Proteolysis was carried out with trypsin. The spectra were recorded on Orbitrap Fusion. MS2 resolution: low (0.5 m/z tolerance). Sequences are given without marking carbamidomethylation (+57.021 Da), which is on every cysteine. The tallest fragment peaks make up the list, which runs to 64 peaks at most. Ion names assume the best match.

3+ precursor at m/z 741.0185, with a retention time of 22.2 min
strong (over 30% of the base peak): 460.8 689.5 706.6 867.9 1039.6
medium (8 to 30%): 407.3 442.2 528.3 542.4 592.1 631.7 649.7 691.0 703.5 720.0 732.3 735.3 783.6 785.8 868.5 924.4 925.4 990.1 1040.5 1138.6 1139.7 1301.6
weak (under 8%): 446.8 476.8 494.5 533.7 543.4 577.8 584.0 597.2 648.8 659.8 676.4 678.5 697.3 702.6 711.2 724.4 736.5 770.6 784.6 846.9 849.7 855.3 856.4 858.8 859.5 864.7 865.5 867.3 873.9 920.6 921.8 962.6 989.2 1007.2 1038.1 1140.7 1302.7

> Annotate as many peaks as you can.
1039.6 is y10; 460.8 is b8++; 1138.6 is y11; 542.4 is b9++; 649.7 is b11++; 1139.7 is y11 isotope; 1040.5 is y10 isotope; 592.1 is b10++; 785.8 is b14++; 720.0 is y13++; 924.4 is y9; 735.3 is p-H2O+++; 407.3 is y3; 1301.6 is y12; 920.6 is b8; 494.5 is y4; 1038.1 is b19++; 864.7 is b16++; 1302.7 is y12 isotope; 921.8 is b8 isotope; 989.2 is y18++

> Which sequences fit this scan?
* DEDKPVVHYVDGQSGTSPYK [99%]

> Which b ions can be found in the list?
b8, b9, b10, b11, b14, b16 and b19.

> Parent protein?
Fe/B12 periplasmic-binding domain-containing protein (B2M23_06910, A0AAC9QTA9), residues 198 to 217; number of other genes with the same peptide: 2.